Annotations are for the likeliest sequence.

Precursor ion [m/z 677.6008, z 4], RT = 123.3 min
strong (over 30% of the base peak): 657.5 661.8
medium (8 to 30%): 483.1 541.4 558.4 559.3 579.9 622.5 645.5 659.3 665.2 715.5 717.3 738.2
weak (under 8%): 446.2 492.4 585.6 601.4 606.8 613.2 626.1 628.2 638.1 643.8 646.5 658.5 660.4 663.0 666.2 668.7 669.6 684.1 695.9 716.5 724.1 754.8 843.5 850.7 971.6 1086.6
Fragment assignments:
mz,ion
446.2,y4+
541.4,y5-H2O+ or b11+++
579.9,b12+++
622.5,b13+++
665.2,b14+++
715.5,y7+
716.5,y7+ isotope
717.3,b16+++
738.2,b10++
971.6,y9+
1086.6,y10+
Leading candidate: (tmt)-TRPEFYLNSHM(ox)DQQGVISAIR (99%)
Formula: C115[13C]4H188N33[15N]O36S
Calculated mass: 2706.3751 Da
Mass error: -0.4 ppm
Share of listed intensity explained: 27%
Backbone bonds with an ion: 7 of 20
Source protein: Collagen alpha-3(VI) chain (Col6a3, E9PWQ3)
Location: 1073-1093
Observed mass: 2706.374 Da
Order not shown by the fragments: T1-H10, G15-V16, S18-R21

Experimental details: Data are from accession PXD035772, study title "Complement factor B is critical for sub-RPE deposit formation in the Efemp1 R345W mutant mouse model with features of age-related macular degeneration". In terms of species, the sample is from Mus musculus. Cleavage enzyme: trypsin. Mass spectrometer: Orbitrap Fusion Lumos. Fragmentation method: CID. Fragments were measured at unit resolution, so match them within 0.5 m/z.